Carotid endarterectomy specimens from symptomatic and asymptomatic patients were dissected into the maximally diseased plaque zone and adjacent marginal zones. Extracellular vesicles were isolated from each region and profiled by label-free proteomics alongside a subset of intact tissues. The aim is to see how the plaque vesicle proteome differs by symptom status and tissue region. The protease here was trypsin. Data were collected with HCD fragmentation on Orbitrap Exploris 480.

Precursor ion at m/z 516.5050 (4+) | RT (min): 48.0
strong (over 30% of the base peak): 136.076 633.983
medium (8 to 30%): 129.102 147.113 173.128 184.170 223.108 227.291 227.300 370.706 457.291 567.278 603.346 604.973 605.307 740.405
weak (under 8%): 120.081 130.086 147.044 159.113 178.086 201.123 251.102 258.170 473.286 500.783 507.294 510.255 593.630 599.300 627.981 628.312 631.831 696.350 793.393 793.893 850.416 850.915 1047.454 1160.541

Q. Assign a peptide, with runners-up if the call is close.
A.
1. YSLNGHEFDFIHDVNKK, confident

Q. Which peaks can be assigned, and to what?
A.
120.081 → Imm-F
129.102 → y1-H2O
130.086 → y1-NH3
136.076 → Imm-Y
147.113 → y1
173.128 → SL-CO internal
201.123 → SL internal
223.108 → a2
251.102 → b2
370.706 → y6++
500.783 → y8++
510.255 → y12+++
567.278 → y14+++
603.346 → y5
604.973 → y15+++
605.307 → y15+++ isotope
631.831 → y10++
633.983 → y16+++
696.350 → y11++
740.405 → y6
793.393 → y13++
793.893 → y13++ isotope
850.416 → y14++
850.915 → y14++ isotope

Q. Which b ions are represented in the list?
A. b2.

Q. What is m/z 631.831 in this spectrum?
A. The peak at m/z 631.831 belongs to y10++, i.e. the last 10 residues (FDFIHDVNKK), charge 2+.